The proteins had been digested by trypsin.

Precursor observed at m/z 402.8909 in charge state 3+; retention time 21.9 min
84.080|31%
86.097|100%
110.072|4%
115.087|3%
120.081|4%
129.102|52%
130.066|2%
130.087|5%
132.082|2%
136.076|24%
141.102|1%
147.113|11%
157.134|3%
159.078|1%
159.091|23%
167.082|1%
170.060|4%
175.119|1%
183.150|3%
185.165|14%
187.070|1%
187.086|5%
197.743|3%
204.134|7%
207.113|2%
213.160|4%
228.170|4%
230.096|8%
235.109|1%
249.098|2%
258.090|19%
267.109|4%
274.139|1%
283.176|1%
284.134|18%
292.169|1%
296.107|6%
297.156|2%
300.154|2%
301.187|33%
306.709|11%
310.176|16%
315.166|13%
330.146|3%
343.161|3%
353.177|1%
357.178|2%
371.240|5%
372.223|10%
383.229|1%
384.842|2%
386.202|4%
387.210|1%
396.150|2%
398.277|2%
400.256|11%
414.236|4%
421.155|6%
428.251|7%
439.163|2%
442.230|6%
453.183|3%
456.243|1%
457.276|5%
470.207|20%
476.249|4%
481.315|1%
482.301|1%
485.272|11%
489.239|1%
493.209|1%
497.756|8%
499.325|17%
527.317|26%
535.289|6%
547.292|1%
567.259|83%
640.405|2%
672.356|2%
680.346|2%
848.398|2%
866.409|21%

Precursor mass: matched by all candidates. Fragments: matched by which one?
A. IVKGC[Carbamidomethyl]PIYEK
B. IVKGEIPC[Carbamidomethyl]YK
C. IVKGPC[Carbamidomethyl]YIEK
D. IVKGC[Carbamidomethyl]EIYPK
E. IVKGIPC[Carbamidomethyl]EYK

The answer is B, IVKGEIPC[Carbamidomethyl]YK. Matches (b and y ions) = 6 for A, 13 for B, 6 for C, 6 for D and 7 for E.

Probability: 0.99
Ion assignments:
84.080	K-NH3 immonium
86.097	L/I immonium
129.102	y1-H2O
130.087	y1-NH3
136.076	Y immonium
147.113	y1
159.078	int(GE-CO)
185.165	a2
187.070	int(GE)
213.160	b2
228.170	int(VK)
230.096	int(PC[Carbamidomethyl]-CO)
258.090	int(PC[Carbamidomethyl])
284.134	y4²⁺
292.169	y2-H2O
300.154	int(GEI)
310.176	y2
398.277	b4
414.236	int(VKGE)
421.155	int(PC[Carbamidomethyl]Y)
428.251	int(KGEI)
453.183	y3-NH3
470.207	y3
489.239	y8-NH3²⁺
497.756	y8²⁺
499.325	a5
527.317	b5
547.292	y9²⁺
567.259	y4
640.405	b6
680.346	y5
848.398	y7-H2O
866.409	y7
Likely also present: KGEAVWYAPGK [z=3] - y2 204.134, y3 301.187, b3 315.166, y4 372.223, b4 386.202, b5 485.272, y5 535.289